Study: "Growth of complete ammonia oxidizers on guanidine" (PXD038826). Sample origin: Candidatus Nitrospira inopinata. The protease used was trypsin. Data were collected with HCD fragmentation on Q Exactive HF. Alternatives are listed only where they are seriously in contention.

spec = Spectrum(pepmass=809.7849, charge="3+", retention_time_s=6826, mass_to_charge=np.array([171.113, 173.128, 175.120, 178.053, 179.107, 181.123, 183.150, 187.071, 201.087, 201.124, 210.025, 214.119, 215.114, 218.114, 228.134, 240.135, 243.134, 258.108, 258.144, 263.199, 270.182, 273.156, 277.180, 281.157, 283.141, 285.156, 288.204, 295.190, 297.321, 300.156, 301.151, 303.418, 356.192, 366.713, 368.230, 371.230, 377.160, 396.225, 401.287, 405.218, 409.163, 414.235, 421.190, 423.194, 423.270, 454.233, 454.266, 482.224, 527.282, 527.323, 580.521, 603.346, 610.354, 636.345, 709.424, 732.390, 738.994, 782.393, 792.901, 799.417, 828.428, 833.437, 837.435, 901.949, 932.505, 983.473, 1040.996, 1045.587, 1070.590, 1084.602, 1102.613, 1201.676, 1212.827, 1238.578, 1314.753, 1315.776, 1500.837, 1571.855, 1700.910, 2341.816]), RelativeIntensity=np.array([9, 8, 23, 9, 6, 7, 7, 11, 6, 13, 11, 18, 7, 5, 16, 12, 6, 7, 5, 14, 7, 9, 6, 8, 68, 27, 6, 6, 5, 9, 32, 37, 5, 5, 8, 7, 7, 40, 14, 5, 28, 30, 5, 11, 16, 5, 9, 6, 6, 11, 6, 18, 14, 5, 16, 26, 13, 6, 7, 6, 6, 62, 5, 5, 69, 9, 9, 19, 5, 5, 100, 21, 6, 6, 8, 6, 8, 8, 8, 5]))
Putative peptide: [Carbamyl]-IGSLLTVEAGELVGIVTESDLIR 0.85
Formula: C106H183N27O37
Explained intensity: 65%
Bonds covered: 18 of 22
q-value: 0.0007
From protein: CBS domain-containing protein (NITINOP_0591, A0A0S4KQX0)
Protein's organism: Candidatus Nitrospira
Measured neutral mass: 2426.333 Da
Ion assignments: y10 (1102.613), y8 (932.505), b3-18 (283.141), y7 (833.437), b4-18 (396.225), b3 (301.151), b4 (414.235), y6 (732.390), y1 (175.120), y11 (1201.676), y9 (1045.587), b2 (214.119), y5 (603.346), b7-18 (709.424), y3 (401.287), b6-18 (610.354), internal SL (201.124), internal GSL-18 (240.135), internal GE (187.071), b5 (527.323), a3 (273.156), internal VEA (300.156), internal GI (171.113), y15 (1571.855), y14 (1500.837), y16 (1700.910), y12 (1314.753), internal SL-28 (173.128), internal EAG (258.108), internal LVG (270.182), internal GSLL (371.230), internal EA (201.087), y2 (288.204), internal EL (243.134), internal GSL (258.144), y10-18 (1084.602)